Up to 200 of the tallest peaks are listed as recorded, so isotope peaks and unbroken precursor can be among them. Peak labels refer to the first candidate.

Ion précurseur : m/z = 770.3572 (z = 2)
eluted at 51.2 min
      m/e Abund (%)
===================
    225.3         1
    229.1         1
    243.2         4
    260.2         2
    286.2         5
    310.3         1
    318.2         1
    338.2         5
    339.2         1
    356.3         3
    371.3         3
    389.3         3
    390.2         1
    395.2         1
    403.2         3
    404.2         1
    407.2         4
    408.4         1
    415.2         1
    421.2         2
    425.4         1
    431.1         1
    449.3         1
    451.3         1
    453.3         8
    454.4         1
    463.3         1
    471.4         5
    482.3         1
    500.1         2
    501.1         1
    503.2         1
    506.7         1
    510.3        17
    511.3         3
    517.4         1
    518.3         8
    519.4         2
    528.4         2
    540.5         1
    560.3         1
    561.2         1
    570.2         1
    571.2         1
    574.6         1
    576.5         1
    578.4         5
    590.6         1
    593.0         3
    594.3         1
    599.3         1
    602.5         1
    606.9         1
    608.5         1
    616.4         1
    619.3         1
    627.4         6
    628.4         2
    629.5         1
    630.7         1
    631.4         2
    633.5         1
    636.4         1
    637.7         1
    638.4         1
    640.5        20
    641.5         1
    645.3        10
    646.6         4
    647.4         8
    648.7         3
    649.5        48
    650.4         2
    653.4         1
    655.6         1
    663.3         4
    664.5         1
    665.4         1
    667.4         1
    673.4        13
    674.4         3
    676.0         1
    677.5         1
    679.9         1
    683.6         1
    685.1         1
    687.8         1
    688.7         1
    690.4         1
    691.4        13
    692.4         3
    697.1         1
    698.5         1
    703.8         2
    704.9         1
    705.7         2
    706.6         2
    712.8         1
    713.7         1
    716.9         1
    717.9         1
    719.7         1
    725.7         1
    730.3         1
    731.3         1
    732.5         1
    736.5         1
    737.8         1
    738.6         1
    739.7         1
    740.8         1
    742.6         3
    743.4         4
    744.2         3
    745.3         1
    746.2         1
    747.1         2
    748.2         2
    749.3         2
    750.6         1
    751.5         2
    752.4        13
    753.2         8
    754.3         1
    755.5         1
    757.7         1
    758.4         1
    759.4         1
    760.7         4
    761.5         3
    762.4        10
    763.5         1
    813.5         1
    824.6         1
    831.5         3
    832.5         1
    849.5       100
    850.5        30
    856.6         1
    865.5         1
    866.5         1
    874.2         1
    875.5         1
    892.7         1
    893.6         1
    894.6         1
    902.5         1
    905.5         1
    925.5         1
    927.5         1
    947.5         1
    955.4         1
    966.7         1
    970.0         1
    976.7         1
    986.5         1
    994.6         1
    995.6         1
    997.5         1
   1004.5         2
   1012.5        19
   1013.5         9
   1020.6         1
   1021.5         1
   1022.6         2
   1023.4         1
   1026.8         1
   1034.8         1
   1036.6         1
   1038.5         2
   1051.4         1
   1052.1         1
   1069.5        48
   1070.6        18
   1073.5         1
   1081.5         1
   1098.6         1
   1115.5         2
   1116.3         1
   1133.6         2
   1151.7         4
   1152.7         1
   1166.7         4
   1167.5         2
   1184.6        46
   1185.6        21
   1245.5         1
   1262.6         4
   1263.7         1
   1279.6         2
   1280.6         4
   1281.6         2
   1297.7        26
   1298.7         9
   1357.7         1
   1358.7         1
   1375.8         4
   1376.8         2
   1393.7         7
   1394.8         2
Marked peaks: 260.2: y2; 389.3: y3; 518.3: y4; 647.4: y5; 762.4: y6; 849.5: y7; 1012.5: y8; 1069.5: y9; 1184.6: y10; 1297.7: y11; 649.5: y11++; 243.2: b2; 356.3: b3; 471.4: b4; 528.4: b5; 691.4: b6; 1151.7: b10; 371.3: y3-H2O; 831.5: y7-H2O; 1166.7: y10-H2O; 1279.6: y11-H2O; 640.5: y11-H2O++; 338.2: b3-H2O; 453.3: b4-H2O; 510.3: b5-H2O; 673.4: b6-H2O; 1004.5: b9-H2O; 1262.6: b11-H2O; 1375.8: b12-H2O; 390.2: y3 iso1; 454.4: b4-H2O iso1; 519.4: y4 iso1; 692.4: b6 iso1; 763.5: y6 iso1; 832.5: y7-H2O iso1; 850.5: y7 iso1; 1013.5: y8 iso1; 1070.6: y9 iso1; 1152.7: b10 iso1; 1185.6: y10 iso1; 1263.7: b11-H2O iso1; 1298.7: y11 iso1; 1376.8: b12-H2O iso1
Ranked matches: {"EILDGYSDEEEIK": "99%"}
Chemical formula: C66H102N14O28
Calculated mass: 1538.6988 Da
Bonds covered: 10 of 12
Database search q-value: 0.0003

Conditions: This one is from Clostridioides difficile 050-P50-2011. Recorded for this sample: material: cells (cytoplasmic proteome); genotype: wild type; treatment: high iron; dose: 15 µM iron; time: exponential growth phase; medium: Clostridium difficile minimal medium (CDMM). Digested with trypsin. MS instrument: LTQ Orbitrap Elite | fragmentation: CID. Fragment m/z values are accurate only to about 0.5.